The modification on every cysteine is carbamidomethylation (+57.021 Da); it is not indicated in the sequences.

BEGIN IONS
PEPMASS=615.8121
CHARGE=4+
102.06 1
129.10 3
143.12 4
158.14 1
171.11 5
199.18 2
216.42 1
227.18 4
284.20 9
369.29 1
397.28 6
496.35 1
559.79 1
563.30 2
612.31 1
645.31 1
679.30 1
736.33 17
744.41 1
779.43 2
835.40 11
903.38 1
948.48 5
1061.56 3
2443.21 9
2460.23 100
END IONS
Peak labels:
1061.56 → b9
129.10 → y1-18
948.48 → y17-18(2+)
2460.23 → p
102.06 → Imm-E
Ranking:
1) KTWMAQITTAISCFTKSQETK: 60%

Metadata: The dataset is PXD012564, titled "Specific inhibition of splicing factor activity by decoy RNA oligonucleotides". The analysed material came from Homo sapiens. The protein sample was treated with trypsin for digestion. Spectra from Q Exactive. The peak lists were processed by MaxQuant, which moves fragments of known charge to their 1+ m/z.